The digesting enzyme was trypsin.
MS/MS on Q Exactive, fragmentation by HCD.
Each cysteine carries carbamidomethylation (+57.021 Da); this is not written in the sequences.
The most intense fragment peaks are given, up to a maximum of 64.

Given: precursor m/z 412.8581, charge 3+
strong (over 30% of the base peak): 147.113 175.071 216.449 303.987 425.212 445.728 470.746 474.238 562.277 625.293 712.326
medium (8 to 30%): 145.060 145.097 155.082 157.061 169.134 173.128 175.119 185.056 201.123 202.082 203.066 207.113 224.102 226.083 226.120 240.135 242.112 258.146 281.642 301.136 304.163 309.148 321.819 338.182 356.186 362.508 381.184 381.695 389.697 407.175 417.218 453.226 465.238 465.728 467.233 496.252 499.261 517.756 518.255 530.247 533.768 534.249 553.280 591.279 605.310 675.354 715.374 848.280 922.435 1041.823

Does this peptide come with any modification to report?
None.

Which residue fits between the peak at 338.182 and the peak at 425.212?
Peak-to-peak difference 87.030; matches serine (S), residue mass 87.032.

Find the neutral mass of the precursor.
Result 1235.552 Da; calc: (m/z − 1.00728) × 3.

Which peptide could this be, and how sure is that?
DSSGGGTLHSYR
Confidence: confident, 99%
Alternative assignments: none

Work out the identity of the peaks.
a(2): 175.071
y(1): 175.119
b(2)-H2O: 185.056
int(SGG): 202.082
b(2): 203.066
y(4)++: 281.642
y(2): 338.182
y(7)++: 417.218
y(3): 425.212
y(8)++: 445.728
y(9)-H2O++: 465.238
y(9)-NH3++: 465.728
y(9)++: 474.238
y(10)++: 517.756
y(10)++ 13C: 518.255
y(4): 562.277
y(5): 675.354

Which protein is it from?
Signal-induced proliferation-associated protein 1 (SIPA1, A0AAA9TDI5), residues 291 to 302.